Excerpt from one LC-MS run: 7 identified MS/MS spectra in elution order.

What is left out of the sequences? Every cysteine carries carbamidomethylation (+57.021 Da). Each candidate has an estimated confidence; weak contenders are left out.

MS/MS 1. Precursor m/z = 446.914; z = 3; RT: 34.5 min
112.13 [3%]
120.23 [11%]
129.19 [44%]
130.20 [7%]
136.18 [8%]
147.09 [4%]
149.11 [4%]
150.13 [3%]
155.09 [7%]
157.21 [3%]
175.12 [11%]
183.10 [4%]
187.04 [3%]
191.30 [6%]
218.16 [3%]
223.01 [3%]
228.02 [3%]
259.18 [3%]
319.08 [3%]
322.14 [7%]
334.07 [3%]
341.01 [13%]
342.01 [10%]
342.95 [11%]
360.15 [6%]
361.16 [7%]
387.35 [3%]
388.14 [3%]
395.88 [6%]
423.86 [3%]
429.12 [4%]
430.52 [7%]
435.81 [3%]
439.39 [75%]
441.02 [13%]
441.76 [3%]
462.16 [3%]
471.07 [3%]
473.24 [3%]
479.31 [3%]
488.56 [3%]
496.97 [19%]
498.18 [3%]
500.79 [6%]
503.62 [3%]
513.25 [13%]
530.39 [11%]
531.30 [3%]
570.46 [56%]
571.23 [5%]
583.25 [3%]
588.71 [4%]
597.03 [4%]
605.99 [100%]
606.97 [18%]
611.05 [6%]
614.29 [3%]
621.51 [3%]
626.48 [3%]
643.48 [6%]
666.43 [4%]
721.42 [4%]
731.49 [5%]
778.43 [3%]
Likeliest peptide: KAFDSFIGAARR (0.99)
Theoretical neutral mass: 1337.7204 Da
Measured neutral mass: 1337.720 Da
Fragment matches: 605.99 = y_11++ | 439.39 = y_8++ | 570.46 = y_10++ | 496.97 = y_9++ | 441.02 = precursor-H2O+++ | 513.25 = y_5-NH3 | 175.12 = y_1 | 530.39 = y_5 | 120.23 = immonium F | 643.48 = y_6 | 462.16 = b_4

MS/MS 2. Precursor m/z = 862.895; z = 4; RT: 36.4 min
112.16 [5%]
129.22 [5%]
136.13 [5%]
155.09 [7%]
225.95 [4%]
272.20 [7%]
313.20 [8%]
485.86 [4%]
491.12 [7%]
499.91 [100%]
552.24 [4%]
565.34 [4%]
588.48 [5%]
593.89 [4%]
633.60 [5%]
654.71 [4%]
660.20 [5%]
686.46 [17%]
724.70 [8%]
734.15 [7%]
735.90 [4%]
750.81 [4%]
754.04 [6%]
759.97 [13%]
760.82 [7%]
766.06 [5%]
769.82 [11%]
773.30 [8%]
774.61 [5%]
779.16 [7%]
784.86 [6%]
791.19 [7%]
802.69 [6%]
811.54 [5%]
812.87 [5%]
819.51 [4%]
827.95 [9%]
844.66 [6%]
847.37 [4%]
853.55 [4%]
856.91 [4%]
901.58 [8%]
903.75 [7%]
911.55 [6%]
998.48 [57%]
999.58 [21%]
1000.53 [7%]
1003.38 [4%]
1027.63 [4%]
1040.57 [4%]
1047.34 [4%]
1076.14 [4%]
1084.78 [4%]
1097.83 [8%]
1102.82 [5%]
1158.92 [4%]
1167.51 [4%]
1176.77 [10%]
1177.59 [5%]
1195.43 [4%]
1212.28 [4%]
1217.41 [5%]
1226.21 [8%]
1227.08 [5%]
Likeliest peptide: AGTAGEMQKGDAMKAGEMGGGSGNTGVPGASPAAEGNK (0.90)
Theoretical neutral mass: 3447.5453 Da
Taxon: Methylorubrum extorquens
Measured neutral mass: 3447.551 Da
Fragment matches: 499.91 = y_11++ | 998.48 = y_11 | 999.58 = y_11 13C | 686.46 = y_7 | 759.97 = b_25-H2O+++ | 1176.77 = b_26++ | 773.30 = y_8 | 1226.21 = b_27++ | 901.58 = y_10 | 911.55 = b_19++ | 1040.57 = b_23++

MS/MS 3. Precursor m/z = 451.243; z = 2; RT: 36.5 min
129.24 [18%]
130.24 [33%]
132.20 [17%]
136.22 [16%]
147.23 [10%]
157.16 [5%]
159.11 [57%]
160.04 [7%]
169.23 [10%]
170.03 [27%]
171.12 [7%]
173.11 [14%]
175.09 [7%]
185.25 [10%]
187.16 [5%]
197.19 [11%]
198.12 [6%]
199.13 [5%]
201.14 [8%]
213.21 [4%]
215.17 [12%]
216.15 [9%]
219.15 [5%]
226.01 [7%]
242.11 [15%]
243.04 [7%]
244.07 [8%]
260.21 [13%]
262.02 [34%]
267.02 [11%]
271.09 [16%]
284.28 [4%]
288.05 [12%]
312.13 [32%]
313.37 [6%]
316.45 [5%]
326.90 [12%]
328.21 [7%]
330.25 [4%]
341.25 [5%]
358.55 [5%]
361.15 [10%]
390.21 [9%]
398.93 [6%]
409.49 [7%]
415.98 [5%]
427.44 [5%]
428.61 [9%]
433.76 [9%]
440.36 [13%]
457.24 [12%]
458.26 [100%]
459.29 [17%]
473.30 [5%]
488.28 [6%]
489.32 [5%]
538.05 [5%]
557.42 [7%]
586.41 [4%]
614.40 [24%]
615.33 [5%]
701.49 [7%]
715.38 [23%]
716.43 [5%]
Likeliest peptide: WTGVPVDK (0.99)
Theoretical neutral mass: 900.4705 Da
Taxon: Methylorubrum extorquens
Measured neutral mass: 900.471 Da
Fragment matches: 458.26 = y_4 | 262.02 = y_2 | 614.40 = y_6 | 715.38 = y_7 | 459.29 = y_4 13C | 260.21 = a_2 | 288.05 = b_2 | 361.15 = y_3 | 147.23 = y_1 | 244.07 = y_2-H2O | 557.42 = y_5 | 716.43 = y_7 13C | 615.33 = y_6 13C

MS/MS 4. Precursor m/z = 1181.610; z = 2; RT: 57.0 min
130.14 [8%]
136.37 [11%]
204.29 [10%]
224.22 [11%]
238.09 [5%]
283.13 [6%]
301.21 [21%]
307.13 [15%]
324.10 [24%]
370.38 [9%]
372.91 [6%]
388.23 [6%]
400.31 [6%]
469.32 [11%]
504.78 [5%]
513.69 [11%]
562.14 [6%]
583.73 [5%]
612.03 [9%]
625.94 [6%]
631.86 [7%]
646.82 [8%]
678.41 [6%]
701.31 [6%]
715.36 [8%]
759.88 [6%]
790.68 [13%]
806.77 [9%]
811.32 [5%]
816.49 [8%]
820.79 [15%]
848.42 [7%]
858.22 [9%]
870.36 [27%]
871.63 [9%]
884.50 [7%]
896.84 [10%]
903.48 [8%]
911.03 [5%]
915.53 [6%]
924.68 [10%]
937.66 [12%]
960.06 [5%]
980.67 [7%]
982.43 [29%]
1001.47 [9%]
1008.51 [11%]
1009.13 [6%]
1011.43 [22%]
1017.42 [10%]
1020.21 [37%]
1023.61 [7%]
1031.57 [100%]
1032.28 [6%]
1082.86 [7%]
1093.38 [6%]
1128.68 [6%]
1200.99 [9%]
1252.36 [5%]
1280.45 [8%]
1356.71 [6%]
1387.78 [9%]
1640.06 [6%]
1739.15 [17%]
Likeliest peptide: WHPGTNVGMGKDHTLFALVPGK (0.90)
Theoretical neutral mass: 2361.2052 Da
Taxon: Methylorubrum extorquens
Measured neutral mass: 2361.205 Da
Fragment matches: 1031.57 = b_19++ | 1020.21 = y_20++ | 324.10 = b_2 | 301.21 = y_3 | 513.69 = y_5 | 204.29 = y_2 | 1280.45 = b_12 | 816.49 = b_15++ | 130.14 = y_1-NH3 | 1082.86 = y_10 | 980.67 = b_9 | 759.88 = b_14++ | 283.13 = y_3-H2O | 400.31 = y_4

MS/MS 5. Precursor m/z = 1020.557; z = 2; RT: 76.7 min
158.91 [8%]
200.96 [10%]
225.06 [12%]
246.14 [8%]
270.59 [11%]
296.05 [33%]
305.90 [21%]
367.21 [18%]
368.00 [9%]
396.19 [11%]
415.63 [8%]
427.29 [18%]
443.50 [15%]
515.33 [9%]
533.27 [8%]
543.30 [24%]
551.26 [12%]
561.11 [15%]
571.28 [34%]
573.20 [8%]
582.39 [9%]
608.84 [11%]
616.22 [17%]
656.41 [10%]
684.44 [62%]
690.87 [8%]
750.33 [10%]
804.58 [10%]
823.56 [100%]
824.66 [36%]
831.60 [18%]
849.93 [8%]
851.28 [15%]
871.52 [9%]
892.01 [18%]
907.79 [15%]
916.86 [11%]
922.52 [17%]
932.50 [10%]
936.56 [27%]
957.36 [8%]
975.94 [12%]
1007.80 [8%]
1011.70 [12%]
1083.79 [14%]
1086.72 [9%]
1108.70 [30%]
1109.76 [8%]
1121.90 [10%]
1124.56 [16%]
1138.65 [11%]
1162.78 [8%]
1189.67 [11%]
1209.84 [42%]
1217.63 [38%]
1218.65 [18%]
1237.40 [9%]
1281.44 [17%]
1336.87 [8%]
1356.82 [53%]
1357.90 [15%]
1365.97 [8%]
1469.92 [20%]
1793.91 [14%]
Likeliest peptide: SHAAGFIFTTALPPAVAAAAR (0.99)
Theoretical neutral mass: 2039.0952 Da
Measured neutral mass: 2039.099 Da
Fragment matches: 823.56 = y_9 | 684.44 = b_7 | 1356.82 = y_14 | 1209.84 = y_13 | 1217.63 = b_12 | 824.66 = y_9 13C | 571.28 = b_6 | 296.05 = b_3 | 1108.70 = y_12 | 936.56 = y_10 | 543.30 = a_6 | 1469.92 = y_15 | 367.21 = b_4 | 1218.65 = b_12 13C | 831.60 = b_8 | 1357.90 = y_14 13C | 225.06 = b_2 | 1011.70 = precursor-H2O++ | 396.19 = a_5 | 1189.67 = a_12 | 656.41 = a_7 | 932.50 = b_9 | 1007.80 = y_11 | 1109.76 = y_12 13C | 246.14 = y_2

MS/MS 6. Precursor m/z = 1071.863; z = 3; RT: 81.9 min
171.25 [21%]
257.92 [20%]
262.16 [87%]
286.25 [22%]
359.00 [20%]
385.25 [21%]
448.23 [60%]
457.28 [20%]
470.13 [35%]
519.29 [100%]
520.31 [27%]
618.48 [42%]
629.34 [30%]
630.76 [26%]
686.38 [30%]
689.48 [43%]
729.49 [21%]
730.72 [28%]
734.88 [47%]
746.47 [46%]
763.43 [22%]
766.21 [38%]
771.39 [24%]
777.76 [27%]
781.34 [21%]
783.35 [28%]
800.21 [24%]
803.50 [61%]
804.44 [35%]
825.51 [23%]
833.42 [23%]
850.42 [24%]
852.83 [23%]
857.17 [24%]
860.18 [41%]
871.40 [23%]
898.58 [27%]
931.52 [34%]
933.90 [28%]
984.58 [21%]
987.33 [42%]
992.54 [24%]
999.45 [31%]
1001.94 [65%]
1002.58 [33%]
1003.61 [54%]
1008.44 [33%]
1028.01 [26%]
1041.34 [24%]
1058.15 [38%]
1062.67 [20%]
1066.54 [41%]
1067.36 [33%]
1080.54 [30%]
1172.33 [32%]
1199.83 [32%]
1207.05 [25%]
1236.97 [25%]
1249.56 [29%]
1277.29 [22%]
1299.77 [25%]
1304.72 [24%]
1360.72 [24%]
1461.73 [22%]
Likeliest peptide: YTETGEAKGEPTFSTLTAVDLAQGGAVAWSR (0.90)
Theoretical neutral mass: 3212.5626 Da
Taxon: Methylorubrum extorquens
Measured neutral mass: 3212.567 Da
Fragment matches: 519.29 = y_4 | 262.16 = y_2 | 803.50 = y_8 | 448.23 = y_3 | 746.47 = y_7 | 689.48 = y_6 | 618.48 = y_5 | 1066.54 = b_10 | 804.44 = y_8 13C | 931.52 = y_9 | 1002.58 = y_10 | 1067.36 = b_10 13C | 898.58 = b_17-H2O++ | 520.31 = y_4 13C | 992.54 = b_19++ | 857.17 = b_16++ | 729.49 = y_7-NH3 | 984.58 = y_10-H2O

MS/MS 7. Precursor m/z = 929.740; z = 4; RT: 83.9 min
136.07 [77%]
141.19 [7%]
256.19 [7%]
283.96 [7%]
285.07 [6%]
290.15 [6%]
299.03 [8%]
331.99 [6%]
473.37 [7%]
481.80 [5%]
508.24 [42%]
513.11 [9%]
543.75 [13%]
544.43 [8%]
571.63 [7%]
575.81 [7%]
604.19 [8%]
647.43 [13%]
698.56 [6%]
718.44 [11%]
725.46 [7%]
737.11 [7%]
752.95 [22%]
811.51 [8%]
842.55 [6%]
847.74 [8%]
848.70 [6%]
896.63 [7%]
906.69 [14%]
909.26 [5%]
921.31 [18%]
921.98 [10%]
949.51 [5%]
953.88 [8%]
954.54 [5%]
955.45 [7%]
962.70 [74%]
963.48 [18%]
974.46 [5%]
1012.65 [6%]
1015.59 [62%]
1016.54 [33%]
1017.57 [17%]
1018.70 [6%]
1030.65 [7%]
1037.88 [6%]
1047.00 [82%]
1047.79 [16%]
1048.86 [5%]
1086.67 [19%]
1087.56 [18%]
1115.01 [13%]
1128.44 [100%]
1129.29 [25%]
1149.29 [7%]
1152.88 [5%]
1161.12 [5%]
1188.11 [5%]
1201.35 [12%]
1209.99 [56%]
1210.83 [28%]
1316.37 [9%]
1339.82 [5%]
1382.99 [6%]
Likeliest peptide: EAGATIKEISLPHTQYALPAYYIVAPAEASSNLAR (0.90)
Theoretical neutral mass: 3714.9257 Da
Taxon: Methylorubrum extorquens
Measured neutral mass: 3714.931 Da
Fragment matches: 1128.44 = b_21++ | 1047.00 = b_20++ | 136.07 = immonium Y | 962.70 = b_18++ | 1015.59 = y_10 | 1209.99 = b_22++ | 508.24 = y_10++ | 1016.54 = y_10 13C | 1086.67 = y_11 | 647.43 = y_6 | 543.75 = y_11++ | 718.44 = y_7 | 896.63 = b_9-NH3 | 473.37 = y_4

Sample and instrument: Source species: Methylorubrum extorquens PA1. The peptides come from proteins digested with trypsin. Fragmentation was carried out by HCD, with Orbitrap Fusion as the instrument. Low-resolution MS/MS; allow 0.5 m/z on fragment masses.